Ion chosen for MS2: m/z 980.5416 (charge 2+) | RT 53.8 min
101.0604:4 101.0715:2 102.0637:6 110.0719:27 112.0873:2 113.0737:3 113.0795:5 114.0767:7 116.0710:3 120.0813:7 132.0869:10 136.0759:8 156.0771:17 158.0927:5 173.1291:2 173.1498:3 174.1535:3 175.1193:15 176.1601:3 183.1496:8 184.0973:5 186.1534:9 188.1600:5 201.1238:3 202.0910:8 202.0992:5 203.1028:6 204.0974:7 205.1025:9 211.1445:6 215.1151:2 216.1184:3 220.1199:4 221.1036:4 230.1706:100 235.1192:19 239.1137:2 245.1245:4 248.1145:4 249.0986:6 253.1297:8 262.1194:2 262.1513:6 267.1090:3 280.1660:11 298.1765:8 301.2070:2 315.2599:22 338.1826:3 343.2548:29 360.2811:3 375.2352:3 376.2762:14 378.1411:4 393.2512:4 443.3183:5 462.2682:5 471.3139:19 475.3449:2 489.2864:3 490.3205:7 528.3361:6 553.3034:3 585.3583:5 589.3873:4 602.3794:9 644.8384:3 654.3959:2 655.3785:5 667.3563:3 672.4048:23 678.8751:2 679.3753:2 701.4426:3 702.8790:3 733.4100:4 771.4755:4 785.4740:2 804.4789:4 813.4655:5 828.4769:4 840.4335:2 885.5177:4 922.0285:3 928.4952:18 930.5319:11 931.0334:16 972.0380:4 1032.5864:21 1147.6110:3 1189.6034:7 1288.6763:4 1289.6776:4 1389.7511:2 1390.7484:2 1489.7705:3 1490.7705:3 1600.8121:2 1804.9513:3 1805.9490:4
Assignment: (+229.16)-LQGGK(+100.02)DFNVPLSISR
Confidence: strong, 90%
Lower-ranked matches: none
PTMs: a TMT 6/10/11-plex tag on the N-terminus and succinylation on K5; Molecular formula: C84[13C]4H143N22[15N]O27; Explained intensity: 51%; Source protein: PDZ and LIM domain protein 7 (Pdlim7, Q3TJD7); Species: Mus musculus; Observed mass: 1959.069 Da
Peaks accounted for: {"101.07": "Q immonium", "112.09": "R-NH3 immonium", "120.08": "F immonium", "158.09": "y1-NH3", "175.12": "y1", "230.17": "cleaved tag", "245.12": "y2-NH3", "262.15": "y2", "280.17": "int(PLS-H2O)", "298.18": "int(PLS)", "315.26": "a1", "343.25": "b1", "375.24": "y3", "443.32": "a2", "462.27": "y4", "471.31": "b2", "528.34": "b3", "585.36": "b4", "644.84": "b9++", "654.40": "y6-H2O", "655.38": "y6-NH3", "672.40": "y6", "771.48": "y7", "785.47": "a5", "813.47": "b5", "885.52": "y8", "928.50": "b6", "1032.59": "y9", "1147.61": "y10", "1189.60": "b8", "1288.68": "b9", "1289.68": "b9 isotope", "1489.77": "y13", "1490.77": "y13 isotope", "1600.81": "y14-NH3"}

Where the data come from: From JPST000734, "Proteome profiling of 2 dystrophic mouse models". Taxon: Mus musculus. Experimental condition: strain: C57BL/6 background; material: tibialis anterior muscle; health: mixed: healthy and Duchenne muscular dystrophy models; time: 16 weeks of age; multiplexed genotypes: wild type, mdx, mdx52 (3 mice each); fraction: IEF fraction 39. Protease: trypsin. Which instrument and fragmentation? Q Exactive and HCD.